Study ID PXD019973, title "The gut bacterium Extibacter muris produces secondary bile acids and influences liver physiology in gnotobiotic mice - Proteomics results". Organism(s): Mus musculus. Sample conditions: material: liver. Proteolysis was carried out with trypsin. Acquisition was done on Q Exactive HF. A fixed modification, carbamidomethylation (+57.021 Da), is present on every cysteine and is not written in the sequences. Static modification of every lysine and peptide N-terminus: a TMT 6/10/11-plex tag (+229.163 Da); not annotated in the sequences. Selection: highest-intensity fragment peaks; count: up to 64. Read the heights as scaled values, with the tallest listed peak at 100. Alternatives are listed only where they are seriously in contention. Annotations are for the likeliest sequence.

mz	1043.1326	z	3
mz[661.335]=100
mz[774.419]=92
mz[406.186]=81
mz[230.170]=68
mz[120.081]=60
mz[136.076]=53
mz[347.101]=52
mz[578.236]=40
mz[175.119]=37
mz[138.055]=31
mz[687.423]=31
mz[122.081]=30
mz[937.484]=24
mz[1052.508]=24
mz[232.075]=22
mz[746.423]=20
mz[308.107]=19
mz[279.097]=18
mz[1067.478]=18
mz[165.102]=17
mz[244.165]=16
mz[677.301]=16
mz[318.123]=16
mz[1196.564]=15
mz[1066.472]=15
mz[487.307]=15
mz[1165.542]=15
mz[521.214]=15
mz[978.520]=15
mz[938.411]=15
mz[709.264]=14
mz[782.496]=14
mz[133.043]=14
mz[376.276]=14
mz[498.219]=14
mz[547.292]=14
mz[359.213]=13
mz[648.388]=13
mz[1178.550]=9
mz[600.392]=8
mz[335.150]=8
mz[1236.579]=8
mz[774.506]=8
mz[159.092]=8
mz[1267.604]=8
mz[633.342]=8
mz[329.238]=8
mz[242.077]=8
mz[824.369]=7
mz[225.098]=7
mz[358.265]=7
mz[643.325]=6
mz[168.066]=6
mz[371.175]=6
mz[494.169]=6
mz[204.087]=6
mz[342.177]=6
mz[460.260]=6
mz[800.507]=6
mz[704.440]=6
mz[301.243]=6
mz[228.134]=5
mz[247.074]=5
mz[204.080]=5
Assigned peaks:
175.12  y1
335.15  y2
406.19  y3
521.21  y4
578.24  y5
677.30  y6
824.37  y7
938.41  y8
1066.47  y9
1165.54  y10
1236.58  y11
359.21  b1
460.26  b2
547.29  b3
661.34  b4
774.42  b5
937.48  b6
1052.51  b7
1196.56  b9
1267.60  b10
318.12  y2-NH3
643.33  b4-H2O
1178.55  b9-H2O
633.34  a4
746.42  a5
204.08  internal CA-CO
228.13  internal NI
232.08  internal CA
247.07  internal DM
279.10  internal YD
308.11  internal FC
342.18  internal VQN
347.10  internal CAD
494.17  internal FCAD
120.08  imm(F)
133.04  imm(C(cam))
136.08  imm(Y)
230.17  whole tag
1067.48  y9 iso1
First choice: ETSNIYDGSAFCADMAVQNFVGDACR
Assignment confidence: firm
Modified residues: only the fixed ones; Elemental formula: C128[13C]4H200N35[15N]O46S3; Monoisotopic mass: 3126.3684 Da; Precursor mass error: +2.4 ppm; Matched intensity: 76%; Protein match: Urocanate hydratase (Uroc1, Q8VC12); Order not fixed by the main ion series: G8-S9, F11-M15